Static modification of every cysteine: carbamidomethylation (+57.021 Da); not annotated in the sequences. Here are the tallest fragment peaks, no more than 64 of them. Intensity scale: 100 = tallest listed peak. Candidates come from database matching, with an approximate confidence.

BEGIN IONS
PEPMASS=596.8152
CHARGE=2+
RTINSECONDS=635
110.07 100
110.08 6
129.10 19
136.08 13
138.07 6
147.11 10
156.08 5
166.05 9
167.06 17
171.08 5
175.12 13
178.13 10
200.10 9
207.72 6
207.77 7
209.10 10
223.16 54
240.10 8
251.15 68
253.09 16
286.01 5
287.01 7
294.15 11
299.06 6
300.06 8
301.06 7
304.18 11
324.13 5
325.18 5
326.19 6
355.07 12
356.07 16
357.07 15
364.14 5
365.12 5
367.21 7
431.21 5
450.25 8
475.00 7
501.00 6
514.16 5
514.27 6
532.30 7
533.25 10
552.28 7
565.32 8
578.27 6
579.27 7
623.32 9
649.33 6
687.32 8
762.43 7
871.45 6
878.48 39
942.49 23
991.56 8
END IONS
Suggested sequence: HLAALAGQHM(ox)K
P(correct): 99%
Alternatives: none
Chemical formula: C51H85N17O14S; Calculated monoisotopic mass: 1191.6183 Da; Mass error: -2.0 ppm; Share of listed intensity explained: 53%; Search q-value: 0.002; Order not shown by the fragments: H1-L2, A4-L5, A6-Q8
Peaks accounted for:
147.11  y1 +K
294.15  y2 +M(ox)
687.32  y6
871.45  y8 +AL
942.49  y9 +A
251.15  b2 +HL
762.43  b8
450.25  b9++ +H
129.10  y1-H2O
367.21  y3-CH4SO
623.32  y6-CH4SO
878.48  y9-CH4SO
304.18  b3-H2O
223.16  a2
110.07  imm H

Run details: Peptides were produced with trypsin as the protease. The instrument was Q Exactive, and the fragmentation method was HCD.